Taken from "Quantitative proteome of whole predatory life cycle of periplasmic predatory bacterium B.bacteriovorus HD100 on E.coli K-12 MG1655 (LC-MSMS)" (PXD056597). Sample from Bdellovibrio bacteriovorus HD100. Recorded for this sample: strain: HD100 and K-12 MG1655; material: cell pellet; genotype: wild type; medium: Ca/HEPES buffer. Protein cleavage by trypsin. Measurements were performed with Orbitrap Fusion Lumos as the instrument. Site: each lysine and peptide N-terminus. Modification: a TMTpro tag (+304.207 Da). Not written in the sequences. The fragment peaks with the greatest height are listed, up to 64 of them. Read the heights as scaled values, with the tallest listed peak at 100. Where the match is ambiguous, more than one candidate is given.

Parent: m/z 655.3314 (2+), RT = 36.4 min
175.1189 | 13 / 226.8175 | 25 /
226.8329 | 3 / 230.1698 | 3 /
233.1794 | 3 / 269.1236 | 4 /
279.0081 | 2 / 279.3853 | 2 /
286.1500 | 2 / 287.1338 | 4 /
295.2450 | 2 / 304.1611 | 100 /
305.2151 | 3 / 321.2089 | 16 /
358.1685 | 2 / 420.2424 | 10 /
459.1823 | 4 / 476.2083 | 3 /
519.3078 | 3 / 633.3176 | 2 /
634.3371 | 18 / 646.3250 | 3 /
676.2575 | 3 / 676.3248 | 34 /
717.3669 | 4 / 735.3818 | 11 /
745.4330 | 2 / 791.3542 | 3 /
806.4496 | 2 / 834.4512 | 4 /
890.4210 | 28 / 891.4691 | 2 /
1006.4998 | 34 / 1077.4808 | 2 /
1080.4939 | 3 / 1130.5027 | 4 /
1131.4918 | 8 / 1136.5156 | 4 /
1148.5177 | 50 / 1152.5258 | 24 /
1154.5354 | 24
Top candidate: DVDTVGDER (prob. 0.99)
Formula: C47[13C]7H89N13[15N]2O22
Theoretical neutral mass: 1308.6482 Da
Precursor mass error: +0.0 ppm
Share of listed intensity explained: 60%
Backbone bonds with an ion: 8 of 8
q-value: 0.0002
Protein: Uncharacterized protein (Bd0334, Q6MQW8)
Position in protein: 289-297
Species: Bdellovibrio bacteriovorus
Observed mass: 1308.648 Da
Order taken from the database: none
Matched peaks: y1 at 175.1189 | y2-H2O at 286.1500 | y2-NH3 at 287.1338 | y2 at 304.1611 | whole tag at 305.2151 | b1 at 420.2424 | y4-NH3 at 459.1823 | y4 at 476.2083 | b2 at 519.3078 | b3 at 634.3371 | precursor-H2O 2+ at 646.3250 | y6 at 676.3248 | b4-H2O at 717.3669 | b4 at 735.3818 | y7 at 791.3542 | b5 at 834.4512 | y8 at 890.4210 | b6 at 891.4691 | b7 at 1006.4998